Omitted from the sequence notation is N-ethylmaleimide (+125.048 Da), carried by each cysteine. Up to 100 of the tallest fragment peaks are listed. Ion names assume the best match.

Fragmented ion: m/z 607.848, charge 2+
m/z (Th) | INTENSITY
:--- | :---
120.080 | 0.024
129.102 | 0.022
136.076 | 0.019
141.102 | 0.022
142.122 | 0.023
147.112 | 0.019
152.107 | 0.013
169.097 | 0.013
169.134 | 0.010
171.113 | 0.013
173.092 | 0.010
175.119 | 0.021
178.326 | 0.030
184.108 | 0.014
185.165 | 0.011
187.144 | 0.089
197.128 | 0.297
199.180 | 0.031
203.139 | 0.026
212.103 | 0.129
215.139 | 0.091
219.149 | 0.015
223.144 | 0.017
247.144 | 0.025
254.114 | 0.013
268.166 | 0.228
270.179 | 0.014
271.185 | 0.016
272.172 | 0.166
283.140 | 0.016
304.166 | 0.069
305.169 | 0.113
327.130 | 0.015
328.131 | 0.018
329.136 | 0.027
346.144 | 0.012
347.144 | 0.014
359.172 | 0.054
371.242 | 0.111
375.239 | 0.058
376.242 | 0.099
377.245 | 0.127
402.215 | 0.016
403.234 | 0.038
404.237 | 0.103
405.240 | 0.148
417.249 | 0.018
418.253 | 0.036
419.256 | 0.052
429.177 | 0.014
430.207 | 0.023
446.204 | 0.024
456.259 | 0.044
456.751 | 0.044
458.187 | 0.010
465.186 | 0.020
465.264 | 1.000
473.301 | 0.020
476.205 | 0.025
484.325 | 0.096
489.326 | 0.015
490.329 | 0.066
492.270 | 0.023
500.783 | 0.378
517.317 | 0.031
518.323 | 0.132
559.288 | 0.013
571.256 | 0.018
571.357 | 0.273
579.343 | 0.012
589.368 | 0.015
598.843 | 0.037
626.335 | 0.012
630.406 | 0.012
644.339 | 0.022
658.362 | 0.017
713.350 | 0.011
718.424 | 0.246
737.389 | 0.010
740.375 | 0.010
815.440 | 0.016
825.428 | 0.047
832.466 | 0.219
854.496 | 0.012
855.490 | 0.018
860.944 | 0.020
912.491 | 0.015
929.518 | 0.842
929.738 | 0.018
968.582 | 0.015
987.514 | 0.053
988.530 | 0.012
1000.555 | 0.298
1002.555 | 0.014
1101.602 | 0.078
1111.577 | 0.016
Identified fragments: 465.264 -> y_8 2+, 929.518 -> y_8, 500.783 -> y_9 2+, 1000.555 -> y_9, 197.128 -> b_2-H2O, 571.357 -> y_5, 718.424 -> y_6, 268.166 -> b_3-H2O, 832.466 -> y_7, 272.172 -> y_2, 212.103 -> int PN, 371.242 -> y_3, 484.325 -> y_4, 215.139 -> b_2, 187.144 -> a_2, 1101.602 -> y_10, 359.172 -> int PNF, 456.751 -> y_8-NH3 2+, 456.259 -> y_8-H2O 2+, 598.843 -> precursor-H2O 2+, 120.080 -> imm(F), 446.204 -> int PNFS, 492.270 -> y_9-NH3 2+, 430.207 -> int APNF, 141.102 -> int AP-CO, 644.339 -> b_6, 175.119 -> y_1, 815.440 -> y_7-NH3, 283.140 -> int APN, 912.491 -> y_8-NH3, 184.108 -> int PN-CO, 169.097 -> int AP, 559.288 -> int PNFSL, 626.335 -> b_6-H2O, 173.092 -> int TA
Top hit: LTAPNFSLVPR
Confidence: 50%
Competing matches: LTAPNFSIVPR - 50%
Leucine and isoleucine cannot be told apart here.
Precursor neutral mass: 1213.681 Da

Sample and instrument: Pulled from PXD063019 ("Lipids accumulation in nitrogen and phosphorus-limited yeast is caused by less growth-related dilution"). The study's record names Yarrowia lipolytica and Rhodotorula toruloides. Digest: trypsin. Fragment ions were generated by HCD.